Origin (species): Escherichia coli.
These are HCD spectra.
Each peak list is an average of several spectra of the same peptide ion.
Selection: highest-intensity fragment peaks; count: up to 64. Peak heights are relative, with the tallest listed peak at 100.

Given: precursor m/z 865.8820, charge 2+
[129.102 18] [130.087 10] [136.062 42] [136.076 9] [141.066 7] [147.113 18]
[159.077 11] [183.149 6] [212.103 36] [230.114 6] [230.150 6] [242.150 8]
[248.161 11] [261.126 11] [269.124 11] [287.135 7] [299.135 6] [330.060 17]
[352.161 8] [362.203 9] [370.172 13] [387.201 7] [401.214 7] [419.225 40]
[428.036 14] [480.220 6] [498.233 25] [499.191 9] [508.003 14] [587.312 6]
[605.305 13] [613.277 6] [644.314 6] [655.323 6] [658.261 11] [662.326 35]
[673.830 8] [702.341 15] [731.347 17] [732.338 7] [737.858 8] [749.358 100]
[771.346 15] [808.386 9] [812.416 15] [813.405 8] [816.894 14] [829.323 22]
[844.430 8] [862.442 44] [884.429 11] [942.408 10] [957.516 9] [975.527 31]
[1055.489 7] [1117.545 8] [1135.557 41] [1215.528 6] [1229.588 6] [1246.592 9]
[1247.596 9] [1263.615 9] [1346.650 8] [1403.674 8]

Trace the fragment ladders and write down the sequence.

Since the precursor at m/z 865.8820 has charge 2+, its neutral mass is 1729.749 Da.

With water plus a proton (19.018) as the starting point, the y ladder from the C-terminus reads:
y1 147.113: +128.095 = K
y2 248.161: +101.048 = T
y3 362.203: +114.042 = N
y4 419.225: +57.022 = G
y5 605.305: +186.080 = W
y6 662.326: +57.021 = G
y7 749.358: +87.032 = S
y8 862.442: +113.084 = L/I
y9 975.527: +113.085 = L/I
y ion 1135.557: +160.030 = perhaps C + G (order unknown)
y ion 1263.615: +128.058 = Q
End of the y ladder to MH+: 467.14 = an unresolved gap

b ions in order from the N-terminus, measured from a proton (1.007):
b2 159.077: +158.070 = perhaps A + S, or G + T (order unknown)
b3 230.114: +71.037 = A
b4 287.135: +57.021 = G

b 287.135 plus y 1263.615 differs from the neutral mass plus two protons by 181.01 = T(+79.97)

That gives [158.070]AGT[Phospho]Q[160.030]LLSGWGNTK; these steps do not settle the rest. I and L are not distinguished.

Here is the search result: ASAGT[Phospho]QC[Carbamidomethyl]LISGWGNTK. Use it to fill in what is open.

158.070: AS, 158.069 by calculation
160.030: C[Carbamidomethyl], 160.031 by calculation
Whole peptide: calculated 1729.749 Da, measured 1729.749.

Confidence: near certain, 99%
Fragment ions: 147.113 (y1) | 248.161 (y2) | 362.203 (y3) | 419.225 (y4) | 605.305 (y5) | 662.326 (y6) | 749.358 (y7) | 862.442 (y8) | 975.527 (y9) | 1135.557 (y10) | 1263.615 (y11) | 159.077 (b2) | 230.114 (b3) | 287.135 (b4) | 129.102 (y1-H2O) | 130.087 (y1-NH3) | 230.150 (y2-H2O) | 401.214 (y4-H2O) | 644.314 (y6-H2O) | 731.347 (y7-H2O) | 732.338 (y7-NH3) | 844.430 (y8-H2O) | 957.516 (y9-H2O) | 1117.545 (y10-H2O) | 1246.592 (y11-NH3) | 1346.650 (y12-H3PO4) | 673.830 (y12-H3PO4^2) | 1403.674 (y13-H3PO4) | 702.341 (y13-H3PO4^2) | 737.858 (y14-H3PO4^2) | 141.066 (b2-H2O) | 212.103 (b3-H2O) | 269.124 (b4-H2O) | 370.172 (b5-H3PO4) | 498.233 (b6-H3PO4) | 658.261 (b7-H3PO4) | 771.346 (b8-H3PO4) | 884.429 (b9-H3PO4) | 816.894 (parent-H3PO4^2) | 387.201 (C[Carbamidomethyl]LI internal) | 1247.596 (y11-NH3+i)